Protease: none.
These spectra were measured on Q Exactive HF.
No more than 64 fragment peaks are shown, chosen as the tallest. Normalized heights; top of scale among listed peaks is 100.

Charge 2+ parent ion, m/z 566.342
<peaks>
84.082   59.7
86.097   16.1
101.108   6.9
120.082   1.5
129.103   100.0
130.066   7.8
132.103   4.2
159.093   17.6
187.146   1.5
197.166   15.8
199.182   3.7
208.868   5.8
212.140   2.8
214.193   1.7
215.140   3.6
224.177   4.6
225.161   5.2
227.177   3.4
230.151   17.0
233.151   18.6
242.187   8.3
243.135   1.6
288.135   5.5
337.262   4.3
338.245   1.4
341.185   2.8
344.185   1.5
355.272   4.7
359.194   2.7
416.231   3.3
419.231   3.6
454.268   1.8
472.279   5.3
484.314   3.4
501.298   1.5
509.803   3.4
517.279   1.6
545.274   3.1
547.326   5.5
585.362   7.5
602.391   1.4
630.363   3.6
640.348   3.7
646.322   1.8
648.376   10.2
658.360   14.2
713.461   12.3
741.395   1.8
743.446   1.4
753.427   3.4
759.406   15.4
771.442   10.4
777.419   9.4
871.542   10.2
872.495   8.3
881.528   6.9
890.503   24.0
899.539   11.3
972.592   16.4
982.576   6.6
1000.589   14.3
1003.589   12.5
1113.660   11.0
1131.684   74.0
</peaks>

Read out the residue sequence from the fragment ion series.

Converting the precursor at m/z 566.342 (2+) to neutral mass gives 1130.669 Da.

We read the y series from the C-terminus, starting from water plus a proton (19.018):
y1 132.103: +113.085 = L/I
y2 233.151: +101.048 = T
y3 419.231: +186.080 = W
y4 547.326: +128.095 = K
y5 648.376: +101.050 = T
y6 777.419: +129.043 = E
y7 890.503: +113.084 = L/I
y8 1003.589: +113.086 = L/I
MH+ minus the last y ion: 128.09 = K

b series, reading in from the N-terminus, initial value a proton (1.007):
b2 242.187: +241.180 = a gap that could be K + L/I
b3 355.272: +113.085 = L/I
b4 484.314: +129.042 = E
b5 585.362: +101.048 = T
b6 713.461: +128.099 = K
b7 899.539: +186.078 = W
b8 1000.589: +101.050 = T
Difference between MH+ less water and the last b ion: 113.08 = L/I

Spectrum assigned to KLLETKWTL (calc. 1130.670 Da). The steps do not tell L from I, so the letters chosen there are not shown by the ladders.

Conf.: almost certain, 99%
Assigned peaks:
immonium K-NH3: 84.082
immonium L/I: 86.097
a1: 101.108
y1: 132.103
immonium W: 159.093
a2: 214.193
y2-H2O: 215.140
b2-H2O: 224.177
b2-NH3: 225.161
y2: 233.151
b2: 242.187
b3-H2O: 337.262
b3-NH3: 338.245
internal ETK-H2O: 341.185
internal LET: 344.185
b3: 355.272
internal ETK: 359.194
internal TKW: 416.231
y3: 419.231
internal LETK: 472.279
b4: 484.314
internal TKWT: 517.279
internal ETKW: 545.274
y4: 547.326
b5: 585.362
y5-H2O: 630.363
y5: 648.376
b6: 713.461
y6-H2O: 759.406
y6: 777.419
a7: 871.542
y7-H2O: 872.495
b7-H2O: 881.528
y7: 890.503
b7: 899.539
a8: 972.592
b8-H2O: 982.576
b8: 1000.589
y8: 1003.589
parent: 1131.684